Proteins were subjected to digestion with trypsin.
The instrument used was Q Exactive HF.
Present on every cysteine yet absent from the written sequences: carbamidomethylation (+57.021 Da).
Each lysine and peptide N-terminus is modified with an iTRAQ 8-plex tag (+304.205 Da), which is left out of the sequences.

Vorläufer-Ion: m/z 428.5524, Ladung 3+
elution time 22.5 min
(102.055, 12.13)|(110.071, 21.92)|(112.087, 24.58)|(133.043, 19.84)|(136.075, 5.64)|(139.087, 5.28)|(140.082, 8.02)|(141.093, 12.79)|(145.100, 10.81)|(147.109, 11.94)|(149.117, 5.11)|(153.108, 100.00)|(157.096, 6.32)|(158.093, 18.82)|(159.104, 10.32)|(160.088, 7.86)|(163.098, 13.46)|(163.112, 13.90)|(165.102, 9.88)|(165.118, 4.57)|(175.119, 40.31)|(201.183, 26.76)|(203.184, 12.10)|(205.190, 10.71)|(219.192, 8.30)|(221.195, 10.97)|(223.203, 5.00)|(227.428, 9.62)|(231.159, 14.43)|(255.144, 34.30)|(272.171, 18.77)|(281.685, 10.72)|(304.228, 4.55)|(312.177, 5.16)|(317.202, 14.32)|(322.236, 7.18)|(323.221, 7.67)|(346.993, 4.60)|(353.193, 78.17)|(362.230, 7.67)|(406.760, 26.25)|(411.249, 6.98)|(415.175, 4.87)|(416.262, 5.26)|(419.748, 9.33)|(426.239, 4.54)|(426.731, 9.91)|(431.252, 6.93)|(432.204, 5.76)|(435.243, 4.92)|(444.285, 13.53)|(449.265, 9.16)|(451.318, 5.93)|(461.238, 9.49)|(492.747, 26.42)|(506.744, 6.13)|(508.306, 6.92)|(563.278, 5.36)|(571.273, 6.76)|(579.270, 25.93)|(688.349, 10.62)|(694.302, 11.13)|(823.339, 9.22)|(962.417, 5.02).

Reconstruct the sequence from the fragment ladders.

The uncharged mass of the precursor at m/z 428.5524 (3+) is 1282.635 Da.

y ions in order from the C-terminus, measured from water plus a proton (19.018):
y1 175.119: +156.101 = R
y2 272.171: +97.052 = P
y3 432.204: +160.033 = C(+57.02)
y4 579.270: +147.066 = F
y5 694.302: +115.032 = D
y6 823.339: +129.037 = E
Subtract the last y ion from the whole peptide (MH+): 460.30 = R with the terminal +304.21

The match is the peptide REDFCPR. Its calculated mass is 1282.640 Da.

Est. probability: 99%
Peaks accounted for: b3++ (353.193); y1 (175.119); y2-NH3 (255.144); y4 (579.270); immonium R-NH3 (112.087); immonium C(cam) (133.043); y1-NH3 (158.093); y2 (272.171); b1++ (231.159); immonium E (102.055); y5 (694.302); b3-NH3 (688.349); b4++ (426.731); y6 (823.339); b5++ (506.744); y3 (432.204); y3-NH3 (415.175)